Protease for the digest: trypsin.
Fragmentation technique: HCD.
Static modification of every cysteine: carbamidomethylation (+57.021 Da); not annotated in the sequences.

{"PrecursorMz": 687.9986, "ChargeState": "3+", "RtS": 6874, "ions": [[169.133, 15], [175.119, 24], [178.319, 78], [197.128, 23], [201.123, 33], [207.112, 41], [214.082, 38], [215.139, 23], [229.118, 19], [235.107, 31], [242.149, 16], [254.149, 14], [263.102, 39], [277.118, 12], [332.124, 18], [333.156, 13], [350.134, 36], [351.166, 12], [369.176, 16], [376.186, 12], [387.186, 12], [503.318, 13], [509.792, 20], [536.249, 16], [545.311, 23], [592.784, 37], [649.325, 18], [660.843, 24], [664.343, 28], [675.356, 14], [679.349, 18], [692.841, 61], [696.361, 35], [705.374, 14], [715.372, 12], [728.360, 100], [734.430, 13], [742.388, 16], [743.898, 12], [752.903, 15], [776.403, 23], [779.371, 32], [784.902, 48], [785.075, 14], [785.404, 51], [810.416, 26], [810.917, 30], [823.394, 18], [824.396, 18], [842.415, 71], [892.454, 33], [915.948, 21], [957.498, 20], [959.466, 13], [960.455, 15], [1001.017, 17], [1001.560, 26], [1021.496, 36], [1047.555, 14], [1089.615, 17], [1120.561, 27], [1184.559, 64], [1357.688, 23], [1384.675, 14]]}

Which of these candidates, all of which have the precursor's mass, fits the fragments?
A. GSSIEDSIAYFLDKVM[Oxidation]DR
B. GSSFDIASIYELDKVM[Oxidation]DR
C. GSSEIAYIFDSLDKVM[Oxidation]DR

(B)

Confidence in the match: 99%
Ion assignments:
y1	175.119
y4	536.249
y5	664.343
y6	779.371
y7	892.454
y8	1021.496
y9	1184.559
y9(2+)	592.784
y10(2+)	649.325
y11	1384.675
y11(2+)	692.841
y12(2+)	728.360
y13(2+)	784.902
y14(2+)	842.415
y15(2+)	915.948
y16(2+)	959.466
y6-CH4SO	715.372
y8-CH4SO	957.498
y9-CH4SO	1120.561
y11-CH4SO(2+)	660.843
y12-CH4SO(2+)	696.361
y13-CH4SO(2+)	752.903
y14-CH4SO(2+)	810.416
b3-H2O	214.082
int(SI)	201.123
int(SF-CO)	207.112
int(DI)	229.118
int(SF)	235.107
int(FD)	263.102
int(SFD-H2O)	332.124
int(SFD)	350.134
int(FDI)	376.186
int(DIAS)	387.186
y13(2+) isotope	785.404
y14-CH4SO(2+) isotope	810.917
Likely co-fragmented peptide: RLHLVDLNGAFEGQPVNGEVVTAIAK/4 at m/z 687.63, with y5 503.318, b6 734.430, y10 1001.560, b10 1089.615